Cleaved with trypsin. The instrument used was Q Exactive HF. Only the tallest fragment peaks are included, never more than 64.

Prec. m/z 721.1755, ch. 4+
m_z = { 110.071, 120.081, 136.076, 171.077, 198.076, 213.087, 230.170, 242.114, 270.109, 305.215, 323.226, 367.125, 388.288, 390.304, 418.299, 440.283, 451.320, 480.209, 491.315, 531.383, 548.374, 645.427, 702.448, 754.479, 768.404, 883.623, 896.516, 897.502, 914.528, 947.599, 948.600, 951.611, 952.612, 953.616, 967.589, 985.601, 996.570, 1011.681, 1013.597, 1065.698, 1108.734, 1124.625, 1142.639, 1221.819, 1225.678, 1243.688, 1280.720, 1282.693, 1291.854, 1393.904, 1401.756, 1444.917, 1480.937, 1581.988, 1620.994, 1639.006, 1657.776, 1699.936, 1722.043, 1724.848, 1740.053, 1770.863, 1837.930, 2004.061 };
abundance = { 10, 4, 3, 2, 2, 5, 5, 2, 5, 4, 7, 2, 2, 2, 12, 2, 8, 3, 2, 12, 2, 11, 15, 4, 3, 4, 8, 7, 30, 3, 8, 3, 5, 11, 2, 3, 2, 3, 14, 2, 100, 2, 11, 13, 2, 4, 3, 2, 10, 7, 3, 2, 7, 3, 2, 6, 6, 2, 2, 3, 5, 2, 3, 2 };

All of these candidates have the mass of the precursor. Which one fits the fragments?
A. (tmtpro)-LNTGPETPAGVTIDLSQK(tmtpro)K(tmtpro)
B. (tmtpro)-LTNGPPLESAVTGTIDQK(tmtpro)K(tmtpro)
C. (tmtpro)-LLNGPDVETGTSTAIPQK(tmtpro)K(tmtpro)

C, which is (tmtpro)-LLNGPDVETGTSTAIPQK(tmtpro)K(tmtpro). Matching b and y ions: 4 for A, 4 for B and 19 for C.

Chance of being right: 99%
Peak identities:
451.320: y1 +K(tmtpro)
883.623: y2 +K(tmtpro)
1011.681: y3 +Q
1108.734: y4 +P
1221.819: y5 +I
1393.904: y7 +TA
1480.937: y8 +S
1581.988: y9 +T
1639.006: y10 +G
1740.053: y11 +T
418.299: b1 +(tmtpro)-L
531.383: b2 +L
645.427: b3 +N
702.448: b4 +G
914.528: b6 +PD
1013.597: b7 +V
1142.639: b8 +E
1243.688: b9 +T
1401.756: b11 +GT
1620.994: y10-H2O
1722.043: y11-H2O
896.516: b6-H2O
897.502: b6-NH3
996.570: b7-NH3
1124.625: b8-H2O
1225.678: b9-H2O
1282.693: b10-H2O
390.304: a1
985.601: a7
213.087: internal PD
270.109: internal GPD
305.215: whole tag